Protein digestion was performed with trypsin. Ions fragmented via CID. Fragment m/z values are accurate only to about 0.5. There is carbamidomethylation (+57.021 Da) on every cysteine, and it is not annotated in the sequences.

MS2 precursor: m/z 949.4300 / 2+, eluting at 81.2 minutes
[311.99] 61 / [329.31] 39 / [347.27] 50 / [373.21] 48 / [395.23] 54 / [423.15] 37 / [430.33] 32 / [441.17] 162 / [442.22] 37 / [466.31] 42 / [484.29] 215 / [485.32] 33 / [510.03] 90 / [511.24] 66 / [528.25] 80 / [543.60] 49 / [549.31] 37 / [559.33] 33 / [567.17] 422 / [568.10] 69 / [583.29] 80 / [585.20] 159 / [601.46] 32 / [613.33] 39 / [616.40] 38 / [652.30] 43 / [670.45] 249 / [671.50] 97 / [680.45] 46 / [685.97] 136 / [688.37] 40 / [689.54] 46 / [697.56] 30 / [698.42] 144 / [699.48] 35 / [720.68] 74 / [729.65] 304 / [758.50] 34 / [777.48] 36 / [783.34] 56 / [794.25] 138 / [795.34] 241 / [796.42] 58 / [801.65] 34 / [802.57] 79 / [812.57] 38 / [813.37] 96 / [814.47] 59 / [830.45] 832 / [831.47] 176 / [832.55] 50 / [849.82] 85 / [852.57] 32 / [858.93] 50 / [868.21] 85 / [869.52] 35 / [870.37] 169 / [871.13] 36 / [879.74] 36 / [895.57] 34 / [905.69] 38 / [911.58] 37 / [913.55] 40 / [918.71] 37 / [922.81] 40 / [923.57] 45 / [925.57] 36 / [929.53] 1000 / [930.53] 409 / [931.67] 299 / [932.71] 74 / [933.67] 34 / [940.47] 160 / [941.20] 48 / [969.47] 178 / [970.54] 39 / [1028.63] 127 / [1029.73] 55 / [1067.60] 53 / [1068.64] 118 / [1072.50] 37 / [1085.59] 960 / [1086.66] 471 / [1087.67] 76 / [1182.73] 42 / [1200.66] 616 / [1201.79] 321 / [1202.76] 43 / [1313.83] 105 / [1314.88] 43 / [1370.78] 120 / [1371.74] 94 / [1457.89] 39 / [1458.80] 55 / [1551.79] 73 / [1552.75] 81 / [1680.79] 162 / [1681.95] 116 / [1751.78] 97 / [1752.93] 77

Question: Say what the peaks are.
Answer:
929.53: y8
1085.59: y10
830.45: y7
1200.66: y11
1086.66: y10 isotope
567.17: b6-H2O
930.53: y8 isotope
1201.79: y11 isotope
729.65: y14++
670.45: y6
795.34: b8-H2O
484.29: y4
969.47: b10
831.47: y7 isotope
870.37: b9
1680.79: b16
441.17: b4
940.47: precursor-H2O++
585.20: b6
698.42: b7
794.25: y15++
685.97: y13++
1028.63: y9
1370.78: y13
1068.64: b11
1681.95: b16 isotope
1313.83: y12
1751.78: b17
671.50: y6 isotope
813.37: b8
1371.74: y13 isotope
1552.75: b15 isotope
528.25: b5
583.29: y5
1752.93: b17 isotope
1551.79: b15
568.10: b6-H2O isotope
814.47: b8 isotope
1029.73: y9 isotope
1067.60: y10-H2O
347.27: y3
680.45: b7-H2O
1314.88: y12 isotope
466.31: y4-H2O
970.54: b10 isotope
1457.89: y14
329.31: y3-H2O
911.58: y8-H2O
423.15: b4-H2O
442.22: b4 isotope
699.48: b7 isotope
485.32: y4 isotope

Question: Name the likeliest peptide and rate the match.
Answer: (-17.03)-QAEESGLDGVVCSVHEAK
Confidence: confident, 99%

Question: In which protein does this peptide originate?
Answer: Orotidine 5'-phosphate decarboxylase (pyrF, P25971), residues 150 to 167.

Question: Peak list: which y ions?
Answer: y3, y4, y5, y6, y7, y8, y9, y10, y11, y12, y13, y14 and y15.

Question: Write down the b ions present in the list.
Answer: b4, b5, b6, b7, b8, b9, b10, b11, b15, b16 and b17.